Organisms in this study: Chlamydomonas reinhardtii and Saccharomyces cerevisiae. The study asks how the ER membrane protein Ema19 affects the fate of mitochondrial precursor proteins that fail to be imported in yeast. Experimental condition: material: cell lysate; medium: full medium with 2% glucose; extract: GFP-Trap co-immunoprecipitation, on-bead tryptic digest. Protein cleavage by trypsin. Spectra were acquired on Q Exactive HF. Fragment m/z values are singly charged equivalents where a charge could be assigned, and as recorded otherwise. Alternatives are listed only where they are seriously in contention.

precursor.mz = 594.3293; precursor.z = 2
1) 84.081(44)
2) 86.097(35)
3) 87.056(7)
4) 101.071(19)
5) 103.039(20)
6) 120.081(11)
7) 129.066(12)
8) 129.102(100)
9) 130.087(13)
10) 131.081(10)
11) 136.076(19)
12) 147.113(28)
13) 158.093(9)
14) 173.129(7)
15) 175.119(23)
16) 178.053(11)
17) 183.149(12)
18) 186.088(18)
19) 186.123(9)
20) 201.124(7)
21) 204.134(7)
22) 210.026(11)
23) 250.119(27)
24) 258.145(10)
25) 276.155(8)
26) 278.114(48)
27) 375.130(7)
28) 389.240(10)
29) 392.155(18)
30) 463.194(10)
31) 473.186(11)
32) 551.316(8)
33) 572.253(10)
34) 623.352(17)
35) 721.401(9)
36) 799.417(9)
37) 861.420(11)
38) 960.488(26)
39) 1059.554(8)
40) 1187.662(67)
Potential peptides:
1) KVVDEEVIEK (almost certain)
PTMs: none
Chemical formula: C52H90N12O19
Bond coverage: 6 of 9
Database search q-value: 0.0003
Species: Saccharomyces cerevisiae
Precursor neutral mass: 1186.644 Da
Order not fixed by the main ion series: D4-V7
Peak annotations:
129.102	y1-H2O
84.081	imm K-NH3
86.097	imm L/I
147.113	y1
960.488	y8
130.087	y1-NH3
473.186	internal VDEE
861.420	y7
389.240	y3
258.145	y2-H2O
799.417	b7
1059.554	y9
276.155	y2